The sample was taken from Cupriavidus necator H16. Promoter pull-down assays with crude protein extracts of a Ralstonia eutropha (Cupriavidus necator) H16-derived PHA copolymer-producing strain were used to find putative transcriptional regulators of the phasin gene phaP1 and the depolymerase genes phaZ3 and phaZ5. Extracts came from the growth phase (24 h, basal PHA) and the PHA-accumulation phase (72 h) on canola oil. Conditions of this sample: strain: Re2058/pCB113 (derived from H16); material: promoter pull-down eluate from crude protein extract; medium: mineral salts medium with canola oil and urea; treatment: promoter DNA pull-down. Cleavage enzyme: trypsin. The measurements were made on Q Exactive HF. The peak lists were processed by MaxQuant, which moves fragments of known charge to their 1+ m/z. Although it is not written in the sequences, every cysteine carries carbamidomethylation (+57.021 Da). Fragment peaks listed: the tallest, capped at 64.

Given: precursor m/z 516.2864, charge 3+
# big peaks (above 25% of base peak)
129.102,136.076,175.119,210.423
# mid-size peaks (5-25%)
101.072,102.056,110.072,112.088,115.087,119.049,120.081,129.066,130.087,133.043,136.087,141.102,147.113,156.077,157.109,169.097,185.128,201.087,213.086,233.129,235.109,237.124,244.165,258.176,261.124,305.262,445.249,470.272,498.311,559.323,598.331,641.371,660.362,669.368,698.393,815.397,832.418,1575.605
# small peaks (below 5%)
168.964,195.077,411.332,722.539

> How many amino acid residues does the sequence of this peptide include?
Residue count: 13.

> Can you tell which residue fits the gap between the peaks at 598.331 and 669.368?
The gap equals 71.037 and corresponds to alanine (A), which has a residue mass of 71.037.

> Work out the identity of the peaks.
mz,ion
101.072,imm(Q)
102.056,imm(E)
112.088,imm(R-17)
136.076,imm(Y)
157.109,y1-18
175.119,y1
258.176,y4^2+
470.272,b4
498.311,y4-17
598.331,b5
641.371,a6
669.368,b6
698.393,y6-17
815.397,b7-17

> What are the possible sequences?
RLAEQAYAEALRR
ID confidence: very high, 99%

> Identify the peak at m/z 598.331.
Peak at m/z 598.331, assigned b5: the first 5 residues (RLAEQ), charge 1+.